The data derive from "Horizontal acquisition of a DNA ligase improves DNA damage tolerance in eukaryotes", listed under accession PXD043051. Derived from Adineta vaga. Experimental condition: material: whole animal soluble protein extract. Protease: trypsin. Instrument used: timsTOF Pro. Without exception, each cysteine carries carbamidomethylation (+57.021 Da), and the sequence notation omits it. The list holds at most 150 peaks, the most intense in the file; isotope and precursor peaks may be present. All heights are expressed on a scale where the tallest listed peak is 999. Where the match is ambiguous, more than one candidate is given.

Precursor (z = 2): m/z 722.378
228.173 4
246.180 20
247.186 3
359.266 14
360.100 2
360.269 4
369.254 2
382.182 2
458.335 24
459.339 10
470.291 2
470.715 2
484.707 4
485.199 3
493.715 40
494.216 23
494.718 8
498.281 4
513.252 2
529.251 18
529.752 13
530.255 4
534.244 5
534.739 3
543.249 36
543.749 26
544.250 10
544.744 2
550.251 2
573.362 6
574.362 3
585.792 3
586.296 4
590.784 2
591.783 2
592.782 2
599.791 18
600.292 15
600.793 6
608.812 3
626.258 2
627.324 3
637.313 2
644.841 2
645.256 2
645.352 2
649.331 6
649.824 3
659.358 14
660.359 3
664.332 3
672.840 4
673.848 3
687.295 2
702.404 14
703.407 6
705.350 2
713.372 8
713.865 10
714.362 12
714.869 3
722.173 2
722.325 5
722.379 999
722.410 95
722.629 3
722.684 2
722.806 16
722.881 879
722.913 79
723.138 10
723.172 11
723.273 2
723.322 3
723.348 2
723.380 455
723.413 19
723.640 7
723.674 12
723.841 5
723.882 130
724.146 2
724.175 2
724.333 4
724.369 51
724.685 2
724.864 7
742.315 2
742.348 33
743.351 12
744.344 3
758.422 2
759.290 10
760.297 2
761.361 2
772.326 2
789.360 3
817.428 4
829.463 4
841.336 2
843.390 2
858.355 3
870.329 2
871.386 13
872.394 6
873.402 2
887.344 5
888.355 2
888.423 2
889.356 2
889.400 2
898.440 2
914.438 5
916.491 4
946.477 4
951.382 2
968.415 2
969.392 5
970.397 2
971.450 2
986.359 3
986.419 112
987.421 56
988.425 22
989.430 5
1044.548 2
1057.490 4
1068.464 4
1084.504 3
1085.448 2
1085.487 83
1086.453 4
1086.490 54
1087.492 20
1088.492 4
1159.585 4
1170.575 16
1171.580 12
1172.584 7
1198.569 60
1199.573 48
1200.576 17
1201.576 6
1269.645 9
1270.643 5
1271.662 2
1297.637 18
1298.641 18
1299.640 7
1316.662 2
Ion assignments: 246.180 is y_2 +VK; 359.266 is y_3 +L; 458.335 is y_4 +V; 573.362 is y_5 +D; 702.404 is y_6 +E; 817.428 is y_7 +D; 946.477 is y_8 +E; 608.812 is y_10^2 +NR; 672.840 is y_11^2 +Q; 498.281 is b_4; 627.324 is b_5 +E; 742.348 is b_6 +D; 871.386 is b_7 +E; 986.419 is b_8 +D; 493.715 is b_8^2; 1085.487 is b_9 +V; 543.249 is b_9^2; 1198.569 is b_10 +L; 599.791 is b_10^2; 1297.637 is b_11 +V; 649.331 is b_11^2; 664.332 is y_11-17^2; 724.333 is b_6-18; 968.415 is b_8-18; 969.392 is b_8-17; 484.707 is b_8-18^2; 485.199 is b_8-17^2; 1068.464 is b_9-17; 534.244 is b_9-18^2; 534.739 is b_9-17^2; 590.784 is b_10-18^2; 1057.490 is a_9; 1170.575 is a_10; 1269.645 is a_11; 713.372 is precursor-18^2; 713.865 is precursor-17^2; 722.379 is precursor^2; 247.186 is y_2+i; 360.269 is y_3+i; 459.339 is y_4+i; 494.216 is b_8^2+i; 494.718 is b_8^2+2i; 543.749 is b_9^2+i; 544.250 is b_9^2+2i; 574.362 is y_5+i; 600.292 is b_10^2+i; 600.793 is b_10^2+2i; 703.407 is y_6+i; 714.362 is precursor-17^2+i; 714.869 is precursor-17^2+2i; 743.351 is b_6+i; 872.394 is b_7+i; 873.402 is b_7+2i; 970.397 is b_8-17+i; 987.421 is b_8+i; 988.425 is b_8+2i; 989.430 is b_8+3i; 1086.490 is b_9+i; 1087.492 is b_9+2i; 1088.492 is b_9+3i; 1171.580 is a_10+i; 1172.584 is a_10+2i; 1199.573 is b_10+i; 1200.576 is b_10+2i; 1201.576 is b_10+3i; 1270.643 is a_11+i; 1298.641 is b_11+i; 1299.640 is b_11+2i
Candidate sequences:
- VQNREDEDVLVK [leaning, 70%]
Neutral mass: 1442.741 Da